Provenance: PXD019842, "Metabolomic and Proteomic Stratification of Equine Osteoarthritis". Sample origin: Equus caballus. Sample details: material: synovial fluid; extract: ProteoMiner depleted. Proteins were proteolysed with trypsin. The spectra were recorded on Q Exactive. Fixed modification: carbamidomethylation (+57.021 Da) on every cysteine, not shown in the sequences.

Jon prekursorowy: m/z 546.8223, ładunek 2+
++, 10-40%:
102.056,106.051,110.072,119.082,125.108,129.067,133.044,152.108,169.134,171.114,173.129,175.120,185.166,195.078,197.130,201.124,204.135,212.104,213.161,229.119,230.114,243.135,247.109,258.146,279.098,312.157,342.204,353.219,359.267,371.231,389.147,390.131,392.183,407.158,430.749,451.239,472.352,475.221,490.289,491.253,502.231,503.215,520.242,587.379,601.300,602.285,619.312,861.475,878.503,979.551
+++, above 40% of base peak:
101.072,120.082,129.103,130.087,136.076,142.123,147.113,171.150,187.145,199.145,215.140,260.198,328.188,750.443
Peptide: LTQYDLVIK, confident, 99%
Modifications: none; Cleavages seen: 8 of 8; Order taken from the database: none
Peak identities: 101.072 immonium Q, 129.103 y1-H2O+, 130.087 y1-NH3+, 136.076 immonium Y, 147.113 y1+, 187.145 a2+, 197.130 b2-H2O+, 215.140 b2+, 260.198 y2+, 328.188 internal-DLV, 359.267 y3+, 392.183 internal-YDL, 407.158 internal-QYD, 430.749 y7-H2O++, 472.352 y4+, 491.253 internal-YDLV, 520.242 internal-QYDL, 587.379 y5+, 750.443 y6+, 861.475 y7-NH3+, 878.503 y7+, 979.551 y8+